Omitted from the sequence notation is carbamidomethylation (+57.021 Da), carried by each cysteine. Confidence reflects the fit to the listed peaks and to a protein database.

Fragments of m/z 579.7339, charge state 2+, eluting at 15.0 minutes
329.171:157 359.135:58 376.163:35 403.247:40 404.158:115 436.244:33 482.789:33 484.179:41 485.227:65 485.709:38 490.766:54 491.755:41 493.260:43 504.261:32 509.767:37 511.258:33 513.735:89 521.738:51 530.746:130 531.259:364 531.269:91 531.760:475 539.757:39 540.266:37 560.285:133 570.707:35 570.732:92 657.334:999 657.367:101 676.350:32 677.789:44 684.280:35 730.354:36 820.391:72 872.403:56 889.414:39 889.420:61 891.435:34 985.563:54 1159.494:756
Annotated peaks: y6 (560.285) | y7 (657.334) | y7 2+ (329.171) | y8 (820.391) | y9-H3PO4 (889.414) | b4-H3PO4 (404.158) | p-H3PO4 2+ (530.746) | p-H2O 2+ (570.732)
Leading candidate: GNS(+79.97)YPGAAEGR, very likely
Elemental formula: C44H68N15O20P
Matched intensity: 37%
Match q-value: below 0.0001
Protein: Zinc finger protein 629 (ZNF629, Q9UEG4)
Taxon: Homo sapiens
Neutral mass: 1157.453 Da

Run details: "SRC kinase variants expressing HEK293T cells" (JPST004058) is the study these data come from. The sample analysed here came from Homo sapiens. Sample details: strain: HEK293T; material: cell lysate; extract: TiO2 phosphopeptide enrichment. Proteolytic enzyme: trypsin.